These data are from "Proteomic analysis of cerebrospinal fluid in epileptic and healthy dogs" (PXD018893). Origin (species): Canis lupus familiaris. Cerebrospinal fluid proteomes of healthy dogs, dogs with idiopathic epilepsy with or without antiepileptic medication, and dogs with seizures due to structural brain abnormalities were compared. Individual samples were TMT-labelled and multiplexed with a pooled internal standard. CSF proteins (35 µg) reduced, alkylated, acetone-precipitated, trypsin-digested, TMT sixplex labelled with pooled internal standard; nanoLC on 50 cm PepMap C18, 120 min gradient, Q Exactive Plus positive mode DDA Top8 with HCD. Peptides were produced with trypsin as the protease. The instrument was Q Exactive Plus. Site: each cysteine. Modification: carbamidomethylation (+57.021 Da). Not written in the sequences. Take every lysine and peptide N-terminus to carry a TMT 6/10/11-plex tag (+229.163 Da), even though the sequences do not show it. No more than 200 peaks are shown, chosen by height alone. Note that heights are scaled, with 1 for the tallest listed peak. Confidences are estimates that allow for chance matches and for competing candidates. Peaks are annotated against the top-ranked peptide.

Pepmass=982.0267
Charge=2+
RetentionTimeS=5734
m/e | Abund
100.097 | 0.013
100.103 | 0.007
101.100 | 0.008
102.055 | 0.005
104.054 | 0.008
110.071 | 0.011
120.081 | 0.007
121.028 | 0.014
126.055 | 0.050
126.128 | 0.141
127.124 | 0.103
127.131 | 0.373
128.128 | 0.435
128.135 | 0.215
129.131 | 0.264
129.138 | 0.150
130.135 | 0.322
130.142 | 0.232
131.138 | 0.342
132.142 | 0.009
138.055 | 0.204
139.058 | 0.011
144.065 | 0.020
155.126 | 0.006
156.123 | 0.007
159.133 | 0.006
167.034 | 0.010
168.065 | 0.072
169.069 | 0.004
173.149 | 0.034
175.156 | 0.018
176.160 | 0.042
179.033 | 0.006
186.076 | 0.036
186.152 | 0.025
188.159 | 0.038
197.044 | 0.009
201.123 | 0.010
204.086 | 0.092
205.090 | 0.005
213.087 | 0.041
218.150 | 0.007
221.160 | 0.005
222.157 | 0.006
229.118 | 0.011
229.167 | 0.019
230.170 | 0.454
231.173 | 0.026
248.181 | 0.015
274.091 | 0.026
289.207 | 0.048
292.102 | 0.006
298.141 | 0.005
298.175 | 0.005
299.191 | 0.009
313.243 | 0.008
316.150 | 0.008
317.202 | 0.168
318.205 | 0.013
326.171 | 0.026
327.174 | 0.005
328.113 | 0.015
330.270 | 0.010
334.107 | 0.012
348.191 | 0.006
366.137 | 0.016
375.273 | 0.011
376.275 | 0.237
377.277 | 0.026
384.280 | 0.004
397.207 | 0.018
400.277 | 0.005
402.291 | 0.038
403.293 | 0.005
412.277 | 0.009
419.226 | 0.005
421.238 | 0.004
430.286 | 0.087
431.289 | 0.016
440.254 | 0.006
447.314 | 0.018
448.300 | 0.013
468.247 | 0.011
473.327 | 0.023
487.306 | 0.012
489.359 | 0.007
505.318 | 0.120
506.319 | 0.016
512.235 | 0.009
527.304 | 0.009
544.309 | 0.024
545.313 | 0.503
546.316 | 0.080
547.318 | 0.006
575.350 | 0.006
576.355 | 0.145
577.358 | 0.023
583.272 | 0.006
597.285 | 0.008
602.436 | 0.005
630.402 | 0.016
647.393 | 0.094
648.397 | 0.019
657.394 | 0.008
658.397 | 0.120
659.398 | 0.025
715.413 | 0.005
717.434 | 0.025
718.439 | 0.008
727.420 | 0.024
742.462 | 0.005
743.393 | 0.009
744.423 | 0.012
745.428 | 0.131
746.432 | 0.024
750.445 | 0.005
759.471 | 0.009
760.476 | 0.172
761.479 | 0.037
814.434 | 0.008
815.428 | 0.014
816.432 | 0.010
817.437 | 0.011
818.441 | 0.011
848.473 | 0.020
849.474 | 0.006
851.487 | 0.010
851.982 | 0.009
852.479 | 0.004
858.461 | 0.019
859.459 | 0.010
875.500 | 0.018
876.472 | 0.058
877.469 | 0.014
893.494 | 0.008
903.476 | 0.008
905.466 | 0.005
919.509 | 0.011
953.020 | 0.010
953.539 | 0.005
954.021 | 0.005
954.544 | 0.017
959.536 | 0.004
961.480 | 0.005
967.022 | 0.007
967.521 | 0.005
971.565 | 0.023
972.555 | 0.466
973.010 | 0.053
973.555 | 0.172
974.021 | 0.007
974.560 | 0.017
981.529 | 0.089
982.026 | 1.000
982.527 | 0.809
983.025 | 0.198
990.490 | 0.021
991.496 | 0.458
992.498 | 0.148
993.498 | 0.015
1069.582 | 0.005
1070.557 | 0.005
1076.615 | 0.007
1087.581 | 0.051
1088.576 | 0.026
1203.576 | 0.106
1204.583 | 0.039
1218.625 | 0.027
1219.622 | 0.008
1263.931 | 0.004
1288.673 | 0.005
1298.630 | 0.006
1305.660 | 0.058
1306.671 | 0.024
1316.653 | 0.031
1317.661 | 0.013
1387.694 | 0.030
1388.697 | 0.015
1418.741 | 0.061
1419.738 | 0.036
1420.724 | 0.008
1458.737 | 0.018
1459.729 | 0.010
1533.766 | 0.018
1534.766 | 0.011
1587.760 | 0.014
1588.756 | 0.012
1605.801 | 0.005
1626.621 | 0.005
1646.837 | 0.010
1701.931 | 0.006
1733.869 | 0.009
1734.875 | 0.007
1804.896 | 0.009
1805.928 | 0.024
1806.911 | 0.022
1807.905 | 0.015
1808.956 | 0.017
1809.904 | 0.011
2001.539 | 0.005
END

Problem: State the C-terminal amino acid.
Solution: That is lysine (K).

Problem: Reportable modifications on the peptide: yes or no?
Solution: No, there is none to report.

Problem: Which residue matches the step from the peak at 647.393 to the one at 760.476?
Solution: It works out to 113.083, which fits leucine or isoleucine (L/I) (residue mass 113.084).

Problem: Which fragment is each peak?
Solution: 376.275 y(1) | 505.318 y(2) | 576.355 y(3) | 647.393 y(4) | 760.476 y(5) | 875.500 y(6) | 972.555 y(7) | 1087.581 y(8) | 1218.625 y(9) | 1305.660 y(10) | 1418.741 y(11) | 1533.766 y(12) | 1646.837 y(13) | 317.202 b(1) | 430.286 b(2) | 545.313 b(3) | 658.397 b(4) | 745.428 b(5) | 876.472 b(6) | 991.496 b(7) | 1203.576 b(9) | 1316.653 b(10) | 1387.694 b(11) | 1458.737 b(12) | 487.306 y(2)-H2O | 742.462 y(5)-H2O | 954.544 y(7)-H2O | 412.277 b(2)-H2O | 527.304 b(3)-H2O | 727.420 b(5)-H2O | 858.461 b(6)-H2O | 289.207 a(1) | 402.291 a(2) | 630.402 a(4) | 717.434 a(5) | 848.473 a(6) | 1288.673 a(10) | 982.026 prec^2 | 201.123 int(LS) | 213.087 int(DP) | 229.118 int(LD) | 298.141 int(DLS-H2O) | 316.150 int(DLS) | 326.171 int(PDL) | 328.113 int(DPD) | 334.107 int(SMD) | 397.207 int(PDLA) | 468.247 int(PDLAA) | 597.285 int(PDLAAE) | 102.055 E immonium | 104.054 M immonium | 230.170 whole tag | 126.128 reporter | 127.124 reporter | 127.131 reporter | 128.128 reporter | 128.135 reporter | 129.131 reporter | 129.138 reporter | 130.135 reporter | 130.142 reporter | 131.138 reporter | 132.142 reporter iso1 | 231.173 whole tag iso1 | 318.205 b(1) iso1 | 327.174 int(PDL) iso1 | 377.277 y(1) iso1 | 403.293 a(2) iso1 | 431.289 b(2) iso1 | 506.319 y(2) iso1 | 546.316 b(3) iso1 | 547.318 b(3) iso2 | 577.358 y(3) iso1 | 648.397 y(4) iso1 | 659.398 b(4) iso1 | 718.439 a(5) iso1 | 746.432 b(5) iso1 | 761.479 y(5) iso1 | 849.474 a(6) iso1 | 859.459 b(6)-H2O iso1 | 877.469 b(6) iso1 | 973.555 y(7) iso1 | 974.560 y(7) iso2 | 982.527 prec^2 iso1 | 983.025 prec^2 iso2 | 992.498 b(7) iso1 | 993.498 b(7) iso2 | 1088.576 y(8) iso1 | 1204.583 b(9) iso1 | 1219.622 y(9) iso1 | 1306.671 y(10) iso1 | 1317.661 b(10) iso1 | 1388.697 b(11) iso1 | 1419.738 y(11) iso1 | 1459.729 b(12) iso1 | 1534.766 y(12) iso1

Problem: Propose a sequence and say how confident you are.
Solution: SLDLSMDPDLAAEK [confident]

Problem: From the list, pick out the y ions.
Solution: y1, y2, y3, y4, y5, y6, y7, y8, y9, y10, y11, y12 and y13.

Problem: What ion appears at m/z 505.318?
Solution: The identity of the m/z 505.318 peak is y(2): the last 2 residues (EK), charge 1+.

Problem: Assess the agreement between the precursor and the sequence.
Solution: m/z calculated: 982.0265. Resulting error: +0.2 ppm.